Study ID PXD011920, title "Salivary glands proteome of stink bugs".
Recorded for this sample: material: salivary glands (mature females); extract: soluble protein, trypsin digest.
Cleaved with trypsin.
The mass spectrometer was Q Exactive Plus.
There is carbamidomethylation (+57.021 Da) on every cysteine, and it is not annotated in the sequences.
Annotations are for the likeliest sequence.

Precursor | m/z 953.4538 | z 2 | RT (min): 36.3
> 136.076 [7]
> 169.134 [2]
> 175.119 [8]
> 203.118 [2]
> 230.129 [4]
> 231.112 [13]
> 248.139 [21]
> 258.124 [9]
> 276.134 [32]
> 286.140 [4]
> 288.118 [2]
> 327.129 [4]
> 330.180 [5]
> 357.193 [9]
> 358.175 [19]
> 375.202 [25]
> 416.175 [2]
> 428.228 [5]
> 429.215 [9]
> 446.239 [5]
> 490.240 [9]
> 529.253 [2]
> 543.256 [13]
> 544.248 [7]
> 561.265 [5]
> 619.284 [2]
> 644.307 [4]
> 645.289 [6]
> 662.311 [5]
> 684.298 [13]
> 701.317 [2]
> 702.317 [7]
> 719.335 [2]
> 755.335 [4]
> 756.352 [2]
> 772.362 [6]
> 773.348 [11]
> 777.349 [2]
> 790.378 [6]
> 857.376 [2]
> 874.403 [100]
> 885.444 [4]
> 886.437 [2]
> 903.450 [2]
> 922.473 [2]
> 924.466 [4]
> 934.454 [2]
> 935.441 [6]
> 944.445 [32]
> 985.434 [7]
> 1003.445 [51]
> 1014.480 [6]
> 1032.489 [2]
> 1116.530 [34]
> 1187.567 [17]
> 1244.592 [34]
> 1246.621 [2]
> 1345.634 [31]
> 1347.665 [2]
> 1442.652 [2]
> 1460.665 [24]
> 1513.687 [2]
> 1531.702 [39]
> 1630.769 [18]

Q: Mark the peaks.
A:
  175.119 y_1 +R
  490.240 y_3 +WE
  619.284 y_4 +E
  777.349 y_6 +GT
  874.403 y_7 +P
  1003.445 y_8 +E
  1116.530 y_9 +I
  1187.567 y_10 +A
  1244.592 y_11 +G
  1345.634 y_12 +T
  1460.665 y_13 +D
  1531.702 y_14 +A
  1630.769 y_15 +V
  276.134 b_2 +QF
  375.202 b_3 +V
  446.239 b_4 +A
  561.265 b_5 +D
  662.311 b_6 +T
  719.335 b_7 +G
  790.378 b_8 +A
  903.450 b_9 +I
  1032.489 b_10 +E
  857.376 y_7-NH3
  985.434 y_8-H2O
  1442.652 y_13-H2O
  1513.687 y_14-H2O
  258.124 b_2-H2O
  357.193 b_3-H2O
  358.175 b_3-NH3
  428.228 b_4-H2O
  429.215 b_4-NH3
  543.256 b_5-H2O
  644.307 b_6-H2O
  645.289 b_6-NH3
  701.317 b_7-H2O
  772.362 b_8-H2O
  773.348 b_8-NH3
  885.444 b_9-H2O
  886.437 b_9-NH3
  1014.480 b_10-H2O
  248.139 a_2
  944.445 prec-H2O++
  286.140 int. VAD
  288.118 int. ADT

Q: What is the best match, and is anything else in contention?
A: QFVADTGAIEPGTEWER (near certain)

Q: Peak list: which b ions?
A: b2, b3, b4, b5, b6, b7, b8, b9 and b10.